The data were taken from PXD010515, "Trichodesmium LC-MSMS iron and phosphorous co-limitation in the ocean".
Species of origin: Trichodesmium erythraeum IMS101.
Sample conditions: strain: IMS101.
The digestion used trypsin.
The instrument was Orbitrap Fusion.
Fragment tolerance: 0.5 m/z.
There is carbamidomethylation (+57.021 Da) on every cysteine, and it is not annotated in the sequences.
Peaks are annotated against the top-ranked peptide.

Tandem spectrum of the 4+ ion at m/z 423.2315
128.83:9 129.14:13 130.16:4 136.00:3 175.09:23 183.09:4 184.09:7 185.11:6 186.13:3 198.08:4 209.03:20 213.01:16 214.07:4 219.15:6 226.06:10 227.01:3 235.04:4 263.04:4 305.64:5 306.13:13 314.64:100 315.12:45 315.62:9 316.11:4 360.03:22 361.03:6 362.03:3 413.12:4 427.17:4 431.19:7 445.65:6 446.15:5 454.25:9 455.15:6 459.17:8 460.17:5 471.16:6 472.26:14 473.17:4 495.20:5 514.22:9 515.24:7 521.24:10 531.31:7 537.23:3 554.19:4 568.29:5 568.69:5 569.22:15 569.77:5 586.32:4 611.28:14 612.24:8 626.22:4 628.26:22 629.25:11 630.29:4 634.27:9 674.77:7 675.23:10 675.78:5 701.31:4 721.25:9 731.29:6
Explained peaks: {"175.09": "y1 +R", "531.31": "y4 +SIR", "628.26": "y5 +P", "314.64": "y5^2", "569.22": "y9^2", "675.23": "y11^2 +PD", "554.19": "b5", "701.31": "b6 +F", "514.22": "y4-NH3", "611.28": "y5-NH3", "629.25": "y5 isotope"}
Ranked matches:
#1 VNKPDFVFDPSIRR (99%)
Monoisotopic mass: 1688.8998 Da; Backbone bonds with an ion: 6 of 13; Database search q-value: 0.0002; Protein: 3-dehydroquinate synthase (Tery_2977, Q110D9); Protein positions: 15-28; Residues whose order the peaks leave open: V1-K3, P4-D5, V7-D9, S11-R13